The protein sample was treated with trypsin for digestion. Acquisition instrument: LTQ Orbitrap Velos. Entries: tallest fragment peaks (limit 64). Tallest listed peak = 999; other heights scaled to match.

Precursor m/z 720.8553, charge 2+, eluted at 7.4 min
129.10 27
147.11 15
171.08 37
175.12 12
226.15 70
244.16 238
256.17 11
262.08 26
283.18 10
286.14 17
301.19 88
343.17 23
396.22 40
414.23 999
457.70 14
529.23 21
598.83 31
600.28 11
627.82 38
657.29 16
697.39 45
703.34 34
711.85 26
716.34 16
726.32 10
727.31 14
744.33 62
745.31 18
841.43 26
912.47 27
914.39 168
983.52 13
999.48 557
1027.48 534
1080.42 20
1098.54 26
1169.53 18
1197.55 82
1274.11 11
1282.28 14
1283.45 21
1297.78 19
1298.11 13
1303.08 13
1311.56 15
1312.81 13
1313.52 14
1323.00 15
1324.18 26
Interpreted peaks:
414.23 y4
999.48 a11
1027.48 b11
244.16 y2
914.39 b10
301.19 y3
1197.55 b13
226.15 y2-H2O
744.33 b8
697.39 y7
396.22 y4-H2O
627.82 y13++
171.08 internal P(+15.99)G
129.10 y1-H2O
912.47 y10
711.85 prec-H2O++
1098.54 y12
343.17 b3
529.23 b5
657.29 b7
147.11 y1
457.70 b10++
600.28 b6
Proposed peptides: {"GERGEAGSP(+15.99)GIP(+15.99)GPK": "likely"}